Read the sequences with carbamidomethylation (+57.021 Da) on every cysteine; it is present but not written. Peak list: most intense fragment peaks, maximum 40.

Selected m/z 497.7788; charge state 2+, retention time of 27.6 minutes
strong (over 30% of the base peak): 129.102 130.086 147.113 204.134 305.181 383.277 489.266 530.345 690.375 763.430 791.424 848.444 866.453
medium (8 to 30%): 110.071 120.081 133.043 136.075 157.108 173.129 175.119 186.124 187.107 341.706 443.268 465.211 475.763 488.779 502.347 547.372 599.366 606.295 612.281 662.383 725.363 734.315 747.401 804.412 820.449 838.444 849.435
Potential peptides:
  RLLFCTGK - weak
  RLIFCTGK - weak
Neutral mass: 993.543 Da
Annotation for the first candidate: 120.081 (immonium F), 129.102 (y1-H2O), 130.086 (y1-NH3), 133.043 (immonium C(cam)), 147.113 (y1), 186.124 (y2-H2O), 187.107 (y2-NH3), 204.134 (y2), 305.181 (y3), 383.277 (b3), 465.211 (y4), 489.266 (precursor-NH3++), 502.347 (a4), 530.345 (b4), 612.281 (y5), 662.383 (a5), 690.375 (b5), 725.363 (y6), 763.430 (a6), 791.424 (b6), 820.449 (a7), 838.444 (y7), 848.444 (b7)

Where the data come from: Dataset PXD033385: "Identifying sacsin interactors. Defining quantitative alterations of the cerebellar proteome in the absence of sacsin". The study's record names Homo sapiens and Mus musculus. The sample: strain: C57BL/6; material: cerebellum; genotype: wild type; extract: whole tissue lysate (8 M urea); method: Orbitrap Exploris 480. enzyme=trypsin. Method used for fragmentation: HCD.